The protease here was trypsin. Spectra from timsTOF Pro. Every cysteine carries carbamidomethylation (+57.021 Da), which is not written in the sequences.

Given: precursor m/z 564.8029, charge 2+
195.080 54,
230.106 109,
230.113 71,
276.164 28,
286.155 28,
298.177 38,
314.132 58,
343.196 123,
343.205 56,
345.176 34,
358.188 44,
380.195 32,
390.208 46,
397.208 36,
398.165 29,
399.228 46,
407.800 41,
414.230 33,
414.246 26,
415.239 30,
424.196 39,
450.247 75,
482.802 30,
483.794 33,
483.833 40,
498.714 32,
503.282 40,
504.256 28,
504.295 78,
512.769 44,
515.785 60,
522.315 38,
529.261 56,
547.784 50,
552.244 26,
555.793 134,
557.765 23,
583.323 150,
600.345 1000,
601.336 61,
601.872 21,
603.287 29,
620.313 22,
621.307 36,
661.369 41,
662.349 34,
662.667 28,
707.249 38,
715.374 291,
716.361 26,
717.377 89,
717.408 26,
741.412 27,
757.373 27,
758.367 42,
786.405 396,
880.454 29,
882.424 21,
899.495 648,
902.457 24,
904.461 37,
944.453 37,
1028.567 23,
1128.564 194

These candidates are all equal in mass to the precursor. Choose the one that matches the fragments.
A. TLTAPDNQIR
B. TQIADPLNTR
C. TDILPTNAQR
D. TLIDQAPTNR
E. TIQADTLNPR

Answer: B

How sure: 99%
What each peak is: {"230.113": "b2", "276.164": "y2", "343.196": "b3", "358.188": "y6^2", "390.208": "y3", "397.208": "b4-NH3", "414.230": "b4", "450.247": "y8^2", "529.261": "b5", "555.793": "p-H2O^2", "583.323": "y5-NH3", "600.345": "y5", "715.374": "y6", "786.405": "y7", "899.495": "y8"}